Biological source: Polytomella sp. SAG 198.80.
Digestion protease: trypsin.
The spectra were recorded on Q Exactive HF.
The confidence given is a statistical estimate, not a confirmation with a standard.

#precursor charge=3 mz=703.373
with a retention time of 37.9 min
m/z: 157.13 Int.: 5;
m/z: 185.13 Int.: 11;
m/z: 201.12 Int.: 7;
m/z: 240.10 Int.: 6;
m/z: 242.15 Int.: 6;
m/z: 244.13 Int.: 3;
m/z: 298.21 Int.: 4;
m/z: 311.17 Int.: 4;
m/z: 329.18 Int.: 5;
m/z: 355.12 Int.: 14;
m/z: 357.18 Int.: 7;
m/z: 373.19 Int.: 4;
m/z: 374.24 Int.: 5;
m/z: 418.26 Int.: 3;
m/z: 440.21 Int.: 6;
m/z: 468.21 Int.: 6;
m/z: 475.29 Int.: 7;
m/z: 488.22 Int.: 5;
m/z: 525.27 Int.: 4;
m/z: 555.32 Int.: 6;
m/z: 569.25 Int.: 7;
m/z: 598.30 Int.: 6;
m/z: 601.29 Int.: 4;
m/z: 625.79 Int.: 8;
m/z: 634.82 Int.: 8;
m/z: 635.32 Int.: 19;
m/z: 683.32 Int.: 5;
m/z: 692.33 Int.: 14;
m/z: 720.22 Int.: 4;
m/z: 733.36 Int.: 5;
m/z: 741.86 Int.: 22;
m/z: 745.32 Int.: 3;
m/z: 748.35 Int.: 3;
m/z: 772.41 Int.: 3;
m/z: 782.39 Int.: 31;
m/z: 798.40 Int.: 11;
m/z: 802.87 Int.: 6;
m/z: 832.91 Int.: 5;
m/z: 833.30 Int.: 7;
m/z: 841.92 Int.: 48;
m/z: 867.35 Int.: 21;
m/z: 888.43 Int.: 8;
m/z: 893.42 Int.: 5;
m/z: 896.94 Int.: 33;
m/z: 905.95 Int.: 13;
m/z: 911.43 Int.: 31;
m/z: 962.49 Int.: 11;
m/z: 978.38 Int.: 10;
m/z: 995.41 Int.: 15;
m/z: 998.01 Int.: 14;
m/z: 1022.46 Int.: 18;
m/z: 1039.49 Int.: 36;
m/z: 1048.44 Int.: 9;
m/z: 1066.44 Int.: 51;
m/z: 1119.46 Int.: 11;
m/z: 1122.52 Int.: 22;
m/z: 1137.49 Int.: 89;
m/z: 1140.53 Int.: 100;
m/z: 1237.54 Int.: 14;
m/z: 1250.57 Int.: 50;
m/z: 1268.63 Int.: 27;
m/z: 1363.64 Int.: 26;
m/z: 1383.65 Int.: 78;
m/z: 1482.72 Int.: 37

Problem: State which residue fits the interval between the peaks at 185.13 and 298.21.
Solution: It works out to 113.08, which fits leucine or isoleucine (L/I) (residue mass 113.08).

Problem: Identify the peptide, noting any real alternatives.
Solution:
  IALQSLVDKTQEFC(cam)TGAVK (prob. 99%)

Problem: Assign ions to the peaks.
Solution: a2 at 157.13, b2 at 185.13, SL internal at 201.12, LQ internal at 242.15, DK internal at 244.13, b3 at 298.21, LQS-H2O internal at 311.17, LQS internal at 329.18, y4 at 374.24, y5 at 475.29, y11²⁺ at 634.82, y6 at 635.32, y12-H2O²⁺ at 683.32, y12²⁺ at 692.33, y13-NH3²⁺ at 733.36, y13²⁺ at 741.86, y7 at 782.39, y14²⁺ at 798.40, y15²⁺ at 841.92, y8-H2O at 893.42, y16-H2O²⁺ at 896.94, y16²⁺ at 905.95, y8 at 911.43, y17²⁺ at 962.49, y18²⁺ at 998.01, y9-NH3 at 1022.46, y9 at 1039.49, y10-H2O at 1122.52, y10 at 1140.53, y11 at 1268.63, y12 at 1383.65, y13 at 1482.72

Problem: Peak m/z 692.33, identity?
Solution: m/z 692.33: y12²⁺, the last 12 residues (DKTQEFCTGAVK), charge 2+.

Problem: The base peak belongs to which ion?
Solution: The signal at m/z 1140.53 corresponds to y10, namely the last 10 residues (TQEFCTGAVK), charge 1+.

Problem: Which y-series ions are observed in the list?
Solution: y4, y5, y6, y7, y8, y9, y10, y11, y12, y13, y14, y15, y16, y17 and y18.

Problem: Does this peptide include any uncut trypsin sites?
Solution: Total missed: 1 (after K9).